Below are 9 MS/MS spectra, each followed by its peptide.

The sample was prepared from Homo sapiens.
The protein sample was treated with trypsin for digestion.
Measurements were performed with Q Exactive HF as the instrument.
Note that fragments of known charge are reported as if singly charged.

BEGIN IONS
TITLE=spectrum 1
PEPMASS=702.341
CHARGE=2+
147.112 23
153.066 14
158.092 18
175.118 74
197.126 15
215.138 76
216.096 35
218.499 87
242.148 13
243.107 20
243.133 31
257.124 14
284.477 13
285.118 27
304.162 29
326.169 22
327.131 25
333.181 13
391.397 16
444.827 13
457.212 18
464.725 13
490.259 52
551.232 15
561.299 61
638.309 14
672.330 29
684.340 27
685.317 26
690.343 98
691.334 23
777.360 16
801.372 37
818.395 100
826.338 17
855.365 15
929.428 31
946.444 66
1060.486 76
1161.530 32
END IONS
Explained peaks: 175.118 y1 | 304.162 y2 | 490.259 y4 | 561.299 y5 | 690.343 y6 | 818.395 y7 | 946.444 y8 | 1060.486 y9 | 1161.530 y10 | 243.133 b2 | 158.092 y1-17 | 672.330 y6-18 | 801.372 y7-17 | 929.428 y8-17 | 464.725 y8-18^2 | 326.169 b3-18 | 826.338 b7-17 | 215.138 a2 | 216.096 int. TN | 243.107 int. NQ | 257.124 int. QQ
Shortlist:
1. ELTNQQEASVER	99%
Calculated mass: 1402.6688 Da
Backbone bonds with an ion: 9 of 11
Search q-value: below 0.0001
Protein: Dynactin subunit 1 (DCTN1, Q14203)
Residues: 533-544
Species: Homo sapiens

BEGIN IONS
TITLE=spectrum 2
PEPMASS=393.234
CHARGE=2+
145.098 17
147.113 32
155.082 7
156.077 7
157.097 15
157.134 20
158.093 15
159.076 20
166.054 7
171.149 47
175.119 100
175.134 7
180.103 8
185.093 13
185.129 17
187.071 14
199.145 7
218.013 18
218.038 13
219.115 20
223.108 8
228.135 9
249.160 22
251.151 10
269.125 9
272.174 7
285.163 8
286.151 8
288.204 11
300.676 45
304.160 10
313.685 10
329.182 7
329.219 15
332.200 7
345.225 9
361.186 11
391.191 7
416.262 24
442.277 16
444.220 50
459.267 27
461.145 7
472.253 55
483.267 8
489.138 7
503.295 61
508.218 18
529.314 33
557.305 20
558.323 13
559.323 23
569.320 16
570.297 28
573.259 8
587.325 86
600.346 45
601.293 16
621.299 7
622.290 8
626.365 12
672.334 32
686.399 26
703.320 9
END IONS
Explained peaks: 175.119 y1 | 288.204 y2 | 345.225 y3 | 459.267 y4 | 587.325 y5 | 686.399 y6 | 199.145 b2 | 158.093 y1-17 | 570.297 y5-17 | 171.149 a2
Shortlist:
1. VVQNGLR	99%
Calculated mass: 784.4555 Da
Backbone bonds with an ion: 6 of 6
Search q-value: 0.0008
Protein: Histone-lysine N-methyltransferase EHMT1 (EHMT1, Q9H9B1)
Residues: 1119-1125
Species: Homo sapiens

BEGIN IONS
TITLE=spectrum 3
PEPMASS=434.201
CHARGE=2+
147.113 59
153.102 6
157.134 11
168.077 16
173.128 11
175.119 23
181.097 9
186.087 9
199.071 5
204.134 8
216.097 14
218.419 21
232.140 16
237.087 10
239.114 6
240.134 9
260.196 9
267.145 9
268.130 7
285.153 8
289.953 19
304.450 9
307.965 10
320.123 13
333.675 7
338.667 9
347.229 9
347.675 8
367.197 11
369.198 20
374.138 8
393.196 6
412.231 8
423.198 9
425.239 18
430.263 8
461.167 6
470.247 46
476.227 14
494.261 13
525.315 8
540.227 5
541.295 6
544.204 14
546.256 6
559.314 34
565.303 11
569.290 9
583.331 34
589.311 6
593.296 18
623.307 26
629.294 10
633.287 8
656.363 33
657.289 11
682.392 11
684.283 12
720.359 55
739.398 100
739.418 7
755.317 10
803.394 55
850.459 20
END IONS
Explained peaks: 147.113 y1 | 260.196 y2 | 347.229 y3 | 494.261 y4 | 623.307 y5 | 720.359 y6 | 374.138 b3 | 430.263 y4-64 | 656.363 y6-64 | 181.097 b2-64 | 544.204 b5-64 | 657.289 b6-64
Shortlist:
1. M(+15.99)PEM(+15.99)SIK	99%
Calculated mass: 866.3878 Da
Backbone bonds with an ion: 6 of 6
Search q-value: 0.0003
Protein: Neuroblast differentiation-associated protein AHNAK (AHNAK, Q09666)
Species: Homo sapiens

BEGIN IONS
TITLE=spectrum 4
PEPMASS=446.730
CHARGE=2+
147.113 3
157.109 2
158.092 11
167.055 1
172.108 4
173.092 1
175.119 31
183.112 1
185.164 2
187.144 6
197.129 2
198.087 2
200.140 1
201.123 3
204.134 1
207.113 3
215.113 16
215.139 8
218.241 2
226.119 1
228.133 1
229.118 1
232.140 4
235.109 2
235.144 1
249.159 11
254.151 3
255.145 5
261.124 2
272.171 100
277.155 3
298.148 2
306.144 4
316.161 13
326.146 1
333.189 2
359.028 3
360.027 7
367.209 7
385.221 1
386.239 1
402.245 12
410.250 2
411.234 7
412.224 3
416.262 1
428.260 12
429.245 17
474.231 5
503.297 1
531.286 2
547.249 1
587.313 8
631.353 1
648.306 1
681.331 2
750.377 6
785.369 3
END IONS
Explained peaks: 175.119 y1 | 272.171 y2 | 474.231 y4 | 587.313 y5 | 750.377 y6 | 306.144 b3 | 157.109 y1-18 | 158.092 y1-17 | 255.145 y2-17 | 183.112 int. LS-18 | 201.123 int. LS | 207.113 int. AY-28 | 235.109 int. AY | 249.159 int. YL-28 | 277.155 int. YL
Shortlist:
1. AAYLSDPR	99%
Calculated mass: 891.4450 Da
Backbone bonds with an ion: 5 of 7
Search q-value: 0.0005
Protein: DNA-dependent protein kinase catalytic subunit (PRKDC, P78527)
Residues: 3826-3833
Species: Homo sapiens

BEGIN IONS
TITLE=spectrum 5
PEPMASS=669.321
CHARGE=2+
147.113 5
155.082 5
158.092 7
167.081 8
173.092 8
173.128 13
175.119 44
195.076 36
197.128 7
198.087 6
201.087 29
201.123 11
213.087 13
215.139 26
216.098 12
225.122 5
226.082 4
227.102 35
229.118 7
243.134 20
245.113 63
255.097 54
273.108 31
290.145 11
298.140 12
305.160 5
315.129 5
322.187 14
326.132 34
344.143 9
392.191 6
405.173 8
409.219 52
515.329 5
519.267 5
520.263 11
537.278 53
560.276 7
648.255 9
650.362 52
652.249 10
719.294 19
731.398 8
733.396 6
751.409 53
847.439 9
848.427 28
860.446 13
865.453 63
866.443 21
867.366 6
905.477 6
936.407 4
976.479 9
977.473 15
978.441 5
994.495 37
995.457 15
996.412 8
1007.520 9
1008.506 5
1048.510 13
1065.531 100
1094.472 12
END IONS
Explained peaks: 175.119 y1 | 515.329 y4 | 731.398 y6 | 860.446 y7 | 1007.520 y8 | 936.407 b8 | 158.092 y1-17
Shortlist:
1. DSQFETDIVQR	90%
Calculated mass: 1336.6259 Da
Backbone bonds with an ion: 6 of 10
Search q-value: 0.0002
Protein: A-kinase anchor protein 9 (AKAP9, Q99996)
Residues: 411-421
Species: Homo sapiens

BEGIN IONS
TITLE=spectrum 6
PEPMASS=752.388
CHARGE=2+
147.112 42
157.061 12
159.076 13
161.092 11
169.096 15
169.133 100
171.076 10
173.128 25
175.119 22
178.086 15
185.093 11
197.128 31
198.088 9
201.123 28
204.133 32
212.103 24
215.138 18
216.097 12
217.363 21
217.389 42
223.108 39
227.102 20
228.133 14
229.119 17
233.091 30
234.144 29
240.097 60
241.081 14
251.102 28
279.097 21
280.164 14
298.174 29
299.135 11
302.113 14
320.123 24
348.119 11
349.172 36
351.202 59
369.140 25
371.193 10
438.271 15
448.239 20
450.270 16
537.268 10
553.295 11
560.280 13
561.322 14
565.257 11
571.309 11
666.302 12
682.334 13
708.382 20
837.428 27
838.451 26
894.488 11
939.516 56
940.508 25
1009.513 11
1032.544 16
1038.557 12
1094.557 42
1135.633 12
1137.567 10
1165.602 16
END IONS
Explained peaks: 147.112 y1 | 204.133 y2 | 351.202 y3 | 450.270 y4 | 939.516 y9 | 1135.633 y11 | 240.097 b2 | 369.140 b3 | 565.257 b5 | 666.302 b6 | 212.103 a2 | 537.268 a5 | 280.164 int. PVT-18 | 298.174 int. PVT
Shortlist:
1. (-17.03)-QQEPVTSTSLVFGK	99%
Calculated mass: 1502.7617 Da
Backbone bonds with an ion: 8 of 13
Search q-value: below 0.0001
Protein: Nuclear pore complex protein Nup153 (NUP153, P49790)
Residues: 1107-1120
Species: Homo sapiens

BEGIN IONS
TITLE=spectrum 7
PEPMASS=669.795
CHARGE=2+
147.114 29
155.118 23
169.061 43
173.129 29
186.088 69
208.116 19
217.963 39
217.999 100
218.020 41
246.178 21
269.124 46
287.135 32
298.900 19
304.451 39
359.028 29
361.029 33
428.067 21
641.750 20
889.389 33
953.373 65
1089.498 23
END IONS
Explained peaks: 147.114 y1 | 246.178 y2 | 953.373 y8 | 186.088 b2 | 287.135 b3 | 889.389 y8-64 | 169.061 b2-17 | 269.124 b3-18
Shortlist:
1. GQTVNEDSM(+15.99)DVK	90%
Calculated mass: 1337.5769 Da
Backbone bonds with an ion: 5 of 11
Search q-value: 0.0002
Protein: Sex comb on midleg-like protein 2 (SCML2, Q9UQR0)
Residues: 2-13
Species: Homo sapiens

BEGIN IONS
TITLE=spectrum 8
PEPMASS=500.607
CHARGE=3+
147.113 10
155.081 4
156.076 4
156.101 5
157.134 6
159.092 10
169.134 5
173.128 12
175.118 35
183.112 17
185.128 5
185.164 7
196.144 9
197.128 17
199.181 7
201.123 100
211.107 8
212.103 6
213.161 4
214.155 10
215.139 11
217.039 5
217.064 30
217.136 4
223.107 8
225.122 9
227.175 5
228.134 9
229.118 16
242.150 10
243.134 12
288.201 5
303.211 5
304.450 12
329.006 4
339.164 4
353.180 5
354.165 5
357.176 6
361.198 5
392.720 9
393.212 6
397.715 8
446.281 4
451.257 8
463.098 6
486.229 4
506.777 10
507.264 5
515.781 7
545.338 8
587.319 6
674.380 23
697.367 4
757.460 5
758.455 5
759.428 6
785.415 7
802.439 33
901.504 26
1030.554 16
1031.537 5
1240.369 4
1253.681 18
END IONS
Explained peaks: 175.118 y1 | 303.211 y2 | 545.338 y4 | 674.380 y5 | 802.439 y6 | 901.504 y7 | 451.257 y7^2 | 1030.554 y8 | 515.781 y8^2 | 229.118 b2 | 357.176 b3 | 785.415 y6-17 | 392.720 y6-18^2 | 393.212 y6-17^2 | 506.777 y8-18^2 | 507.264 y8-17^2 | 1253.681 y10-18 | 211.107 b2-18 | 339.164 b3-18 | 201.123 a2 | 214.155 int. LQ-28 | 215.139 int. IE-28 | 225.122 int. IE-18 | 228.134 int. VQ | 242.150 int. LQ | 243.134 int. IE
Shortlist:
1. DLQIEVQEELKR	99%
Calculated mass: 1498.7991 Da
Backbone bonds with an ion: 9 of 11
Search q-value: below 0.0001
Protein: Nucleosome-remodeling factor subunit BPTF (BPTF, Q12830)
Residues: 2762-2773
Species: Homo sapiens

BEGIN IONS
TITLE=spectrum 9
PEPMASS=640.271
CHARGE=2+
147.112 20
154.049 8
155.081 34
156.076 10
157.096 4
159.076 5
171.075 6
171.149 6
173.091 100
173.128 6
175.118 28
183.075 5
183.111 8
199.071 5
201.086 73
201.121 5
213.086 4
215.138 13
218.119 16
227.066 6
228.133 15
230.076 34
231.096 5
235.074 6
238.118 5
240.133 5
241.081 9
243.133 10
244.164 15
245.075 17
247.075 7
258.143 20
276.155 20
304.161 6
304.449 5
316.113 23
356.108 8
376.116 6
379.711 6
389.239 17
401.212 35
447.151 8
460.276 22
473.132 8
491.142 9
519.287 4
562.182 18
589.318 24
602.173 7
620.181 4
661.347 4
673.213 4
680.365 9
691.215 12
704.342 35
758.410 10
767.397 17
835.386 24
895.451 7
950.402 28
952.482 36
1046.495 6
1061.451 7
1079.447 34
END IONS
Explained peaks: 147.112 y1 | 276.155 y2 | 389.239 y3 | 460.276 y4 | 589.318 y5 | 704.342 y6 | 835.386 y7 | 950.402 y8 | 1079.447 y9 | 201.086 b2 | 691.215 b6 | 258.143 y2-18 | 1061.451 y9-18 | 183.075 b2-18 | 673.213 b6-18 | 173.091 a2 | 215.138 int. IE-28 | 227.066 int. ED-18 | 243.133 int. IE | 245.075 int. ED | 247.075 int. DM | 316.113 int. DEA | 376.116 int. EDM | 447.151 int. MDEA | 491.142 int. EDMD
Shortlist:
1. AEEDMDEAIEK	99%
Calculated mass: 1278.5286 Da
Backbone bonds with an ion: 9 of 10
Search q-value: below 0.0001
Protein: Microtubule-associated protein 1B (MAP1B, P46821)
Residues: 1000-1010
Species: Homo sapiens